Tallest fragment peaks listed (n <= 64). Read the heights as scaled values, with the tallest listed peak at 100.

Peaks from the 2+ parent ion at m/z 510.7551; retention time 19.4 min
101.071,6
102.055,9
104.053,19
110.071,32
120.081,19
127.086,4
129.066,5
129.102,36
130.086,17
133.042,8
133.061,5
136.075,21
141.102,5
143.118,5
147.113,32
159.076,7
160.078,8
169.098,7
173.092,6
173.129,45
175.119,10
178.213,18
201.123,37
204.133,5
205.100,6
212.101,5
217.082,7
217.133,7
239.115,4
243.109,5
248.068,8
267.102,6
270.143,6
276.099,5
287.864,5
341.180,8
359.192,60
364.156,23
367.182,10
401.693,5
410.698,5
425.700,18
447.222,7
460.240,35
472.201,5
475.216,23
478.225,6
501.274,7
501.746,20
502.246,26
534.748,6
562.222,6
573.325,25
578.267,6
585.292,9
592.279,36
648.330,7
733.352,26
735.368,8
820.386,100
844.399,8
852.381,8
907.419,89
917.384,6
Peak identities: 129.102: y1-H2O | 130.086: y1-NH3 | 133.042: C(cam) immonium | 147.113: y1 | 173.129: a2 | 201.123: b2 | 248.068: internal SC(+57.02) | 270.143: b3-H2O | 341.180: y3-H2O | 359.192: y3 | 367.182: y6²⁺ | 401.693: y7-H2O²⁺ | 410.698: y7²⁺ | 460.240: y4 | 501.746: precursor-H2O²⁺ | 502.246: precursor-NH3²⁺ | 573.325: y5 | 733.352: y6 | 820.386: y7 | 907.419: y8
Sequence: LSSC(+57.02)ITPDK - near certain
Molecular formula: C42H73N11O16S
Error: -0.1 ppm
Share of listed intensity explained: 58%
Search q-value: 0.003
Neutral mass: 1019.496 Da
Termini: one end was not made by the enzyme

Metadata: Conditions of this sample: run type: standard; material: synthetic tryptic peptide pool. Which instrument and fragmentation? Orbitrap Fusion ETD and HCD. These are synthetic peptides, not a digest.